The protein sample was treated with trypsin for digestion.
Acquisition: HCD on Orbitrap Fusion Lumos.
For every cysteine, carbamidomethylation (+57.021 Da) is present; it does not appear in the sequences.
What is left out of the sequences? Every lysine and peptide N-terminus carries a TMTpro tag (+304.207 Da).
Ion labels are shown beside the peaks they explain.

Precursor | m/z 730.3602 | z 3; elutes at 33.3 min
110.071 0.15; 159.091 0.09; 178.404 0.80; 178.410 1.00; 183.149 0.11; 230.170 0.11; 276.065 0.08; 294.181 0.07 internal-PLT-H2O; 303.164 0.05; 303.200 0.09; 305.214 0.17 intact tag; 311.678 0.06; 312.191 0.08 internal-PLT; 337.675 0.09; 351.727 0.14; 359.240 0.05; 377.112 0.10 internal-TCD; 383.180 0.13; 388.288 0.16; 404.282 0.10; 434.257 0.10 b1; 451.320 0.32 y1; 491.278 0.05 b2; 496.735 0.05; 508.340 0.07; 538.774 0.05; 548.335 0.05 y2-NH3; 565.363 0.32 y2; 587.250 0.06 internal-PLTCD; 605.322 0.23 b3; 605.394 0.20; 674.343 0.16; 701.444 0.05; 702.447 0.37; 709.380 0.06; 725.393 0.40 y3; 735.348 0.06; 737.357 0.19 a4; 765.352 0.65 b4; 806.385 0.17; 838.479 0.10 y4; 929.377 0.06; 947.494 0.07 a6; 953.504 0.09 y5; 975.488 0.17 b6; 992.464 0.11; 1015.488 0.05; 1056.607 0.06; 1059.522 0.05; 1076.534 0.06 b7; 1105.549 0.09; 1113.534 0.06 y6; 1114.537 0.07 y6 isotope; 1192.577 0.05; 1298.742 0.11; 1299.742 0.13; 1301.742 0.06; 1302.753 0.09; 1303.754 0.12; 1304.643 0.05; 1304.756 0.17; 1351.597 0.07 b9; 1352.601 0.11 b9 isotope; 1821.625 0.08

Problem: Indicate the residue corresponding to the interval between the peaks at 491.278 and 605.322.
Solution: A residue mass of 114.043, that of asparagine (N), matches the observed gap of 114.044.

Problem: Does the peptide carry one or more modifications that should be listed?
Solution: No reportable modification.

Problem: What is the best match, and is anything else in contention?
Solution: EGNCPLTCDLCNK
Certainty: 99%

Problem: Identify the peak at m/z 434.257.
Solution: m/z 434.257 is assigned as b1, that is, the first residue (E), charge 1+.

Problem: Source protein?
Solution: PR domain zinc finger protein 10 (PRDM10, Q9NQV6), residues 555 to 567.

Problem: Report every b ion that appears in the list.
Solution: b1, b2, b3, b4, b6, b7 and b9.